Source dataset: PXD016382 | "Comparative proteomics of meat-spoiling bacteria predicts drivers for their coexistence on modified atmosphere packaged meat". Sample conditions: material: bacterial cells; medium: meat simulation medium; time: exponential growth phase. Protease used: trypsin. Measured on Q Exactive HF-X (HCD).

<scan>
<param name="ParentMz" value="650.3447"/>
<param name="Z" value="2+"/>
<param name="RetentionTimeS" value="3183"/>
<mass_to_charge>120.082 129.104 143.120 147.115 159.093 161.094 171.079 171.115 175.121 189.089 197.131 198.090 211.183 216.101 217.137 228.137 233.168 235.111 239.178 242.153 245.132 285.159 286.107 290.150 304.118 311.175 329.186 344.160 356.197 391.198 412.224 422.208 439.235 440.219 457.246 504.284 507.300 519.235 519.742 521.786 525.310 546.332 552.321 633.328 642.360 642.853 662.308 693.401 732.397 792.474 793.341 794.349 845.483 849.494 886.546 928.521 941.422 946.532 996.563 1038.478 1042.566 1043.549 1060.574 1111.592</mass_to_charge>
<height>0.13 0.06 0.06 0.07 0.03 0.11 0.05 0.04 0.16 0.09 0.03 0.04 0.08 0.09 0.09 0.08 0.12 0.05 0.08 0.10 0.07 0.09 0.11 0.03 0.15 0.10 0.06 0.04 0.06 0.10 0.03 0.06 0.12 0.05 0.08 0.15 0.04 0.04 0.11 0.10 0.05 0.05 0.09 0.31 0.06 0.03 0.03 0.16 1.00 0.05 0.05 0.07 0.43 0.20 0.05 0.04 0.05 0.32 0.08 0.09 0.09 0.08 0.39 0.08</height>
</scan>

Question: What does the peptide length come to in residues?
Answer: It contains 12 residues.

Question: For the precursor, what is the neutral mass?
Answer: From (m/z − 1.00728) × 2 we get 1298.675 Da.

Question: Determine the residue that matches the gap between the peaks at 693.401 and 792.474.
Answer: Spacing 99.073 -> valine (V), residue mass 99.068.

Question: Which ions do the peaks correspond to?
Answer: 147.12 [y1], 546.33 [y5], 693.40 [y6], 792.47 [y7], 849.49 [y8], 996.56 [y9], 1111.59 [y10], 189.09 [b2], 304.12 [b3], 129.10 [y1-H2O], 171.08 [b2-H2O], 286.11 [b3-H2O], 161.09 [a2], 120.08 [imm(F)]

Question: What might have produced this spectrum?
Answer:
1. TSDFGVFTNAIK 90%